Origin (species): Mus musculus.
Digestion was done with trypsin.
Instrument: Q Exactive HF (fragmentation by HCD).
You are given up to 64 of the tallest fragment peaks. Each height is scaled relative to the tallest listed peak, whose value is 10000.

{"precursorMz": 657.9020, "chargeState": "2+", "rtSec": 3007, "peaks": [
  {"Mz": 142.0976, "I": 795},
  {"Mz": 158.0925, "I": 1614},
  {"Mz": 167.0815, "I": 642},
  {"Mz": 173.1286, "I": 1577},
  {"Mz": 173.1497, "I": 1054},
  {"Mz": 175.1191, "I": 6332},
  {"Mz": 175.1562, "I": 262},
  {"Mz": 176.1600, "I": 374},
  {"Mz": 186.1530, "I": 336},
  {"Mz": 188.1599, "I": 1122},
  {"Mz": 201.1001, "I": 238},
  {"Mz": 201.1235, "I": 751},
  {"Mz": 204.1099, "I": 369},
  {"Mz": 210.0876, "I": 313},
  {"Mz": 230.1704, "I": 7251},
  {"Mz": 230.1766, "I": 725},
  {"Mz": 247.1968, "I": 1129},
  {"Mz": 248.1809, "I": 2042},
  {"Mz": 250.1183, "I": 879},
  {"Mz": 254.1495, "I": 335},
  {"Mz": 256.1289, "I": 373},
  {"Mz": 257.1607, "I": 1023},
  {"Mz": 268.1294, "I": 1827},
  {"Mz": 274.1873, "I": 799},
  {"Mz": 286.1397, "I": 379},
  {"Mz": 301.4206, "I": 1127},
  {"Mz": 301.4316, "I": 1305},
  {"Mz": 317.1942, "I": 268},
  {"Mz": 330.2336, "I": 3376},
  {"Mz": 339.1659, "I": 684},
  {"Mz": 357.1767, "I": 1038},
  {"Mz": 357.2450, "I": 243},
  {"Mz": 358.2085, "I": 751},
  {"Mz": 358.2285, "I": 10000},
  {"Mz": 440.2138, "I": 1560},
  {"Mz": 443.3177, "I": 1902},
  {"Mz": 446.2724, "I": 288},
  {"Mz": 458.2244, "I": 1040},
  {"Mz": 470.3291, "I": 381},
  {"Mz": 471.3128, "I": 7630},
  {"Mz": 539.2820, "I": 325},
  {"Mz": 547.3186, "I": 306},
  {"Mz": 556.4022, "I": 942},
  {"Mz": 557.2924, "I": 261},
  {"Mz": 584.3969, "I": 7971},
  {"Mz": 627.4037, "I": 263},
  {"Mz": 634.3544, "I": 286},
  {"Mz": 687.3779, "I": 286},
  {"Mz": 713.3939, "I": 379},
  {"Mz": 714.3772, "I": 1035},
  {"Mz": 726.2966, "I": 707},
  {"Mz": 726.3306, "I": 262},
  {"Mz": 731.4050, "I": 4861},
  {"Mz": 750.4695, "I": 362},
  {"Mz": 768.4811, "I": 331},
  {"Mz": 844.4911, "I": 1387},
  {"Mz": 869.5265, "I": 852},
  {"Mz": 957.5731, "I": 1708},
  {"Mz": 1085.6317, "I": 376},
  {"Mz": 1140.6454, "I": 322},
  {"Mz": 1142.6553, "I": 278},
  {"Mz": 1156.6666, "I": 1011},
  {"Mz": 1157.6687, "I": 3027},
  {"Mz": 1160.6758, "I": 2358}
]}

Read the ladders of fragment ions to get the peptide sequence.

At charge 2+, a precursor m/z of 657.9020 gives a neutral mass of 1313.789 Da.

y series | from C-terminus | start H2O + H+ (19.018):
y1 175.1191: +156.1013 = R
y2 274.1873: +99.0682 = V
y4 446.2724: +172.0851 = possibly A + T (order not shown)
y5 547.3186: +101.0462 = T
y6 634.3544: +87.0358 = S
y7 731.4050: +97.0506 = P
y8 844.4911: +113.0861 = L/I
y9 957.5731: +113.0820 = L/I
The last y ion falls 357.22 short of MH+, which corresponds to Q with the terminal +229.16

From the N-terminus, the b series, with one proton (1.007) as its origin:
b1 358.2285: +357.2212 = Q with the terminal +229.16
b2 471.3128: +113.0843 = L/I
b3 584.3969: +113.0841 = L/I
b5 768.4811: +184.0842 = possibly P + S (order not shown)
b6 869.5265: +101.0454 = T

Together the steps give [TMT6plex]-QLLPST{172.0851}VR, with each open stretch written as its mass. L = Leu or Ile.

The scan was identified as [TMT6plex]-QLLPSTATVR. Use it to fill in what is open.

AT weighs 172.085, for the gap of 172.0851.
Whole peptide: calculated 1313.787 Da, measured 1313.789.

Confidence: confident, 99%
Annotation:
175.12,y1
274.19,y2
446.27,y4
547.32,y5
634.35,y6
731.41,y7
844.49,y8
957.57,y9
358.23,b1
471.31,b2
584.40,b3
768.48,b5
869.53,b6
158.09,y1-NH3
257.16,y2-NH3
358.21,y3-NH3
713.39,y7-H2O
714.38,y7-NH3
750.47,b5-H2O
330.23,a1
443.32,a2
556.40,a3
173.13,int(TV-CO)
201.12,int(TV)
268.13,int(PST-H2O)
286.14,int(PST)
357.18,int(PSTA)
458.22,int(PSTAT)
557.29,int(PSTATV)
230.17,whole tag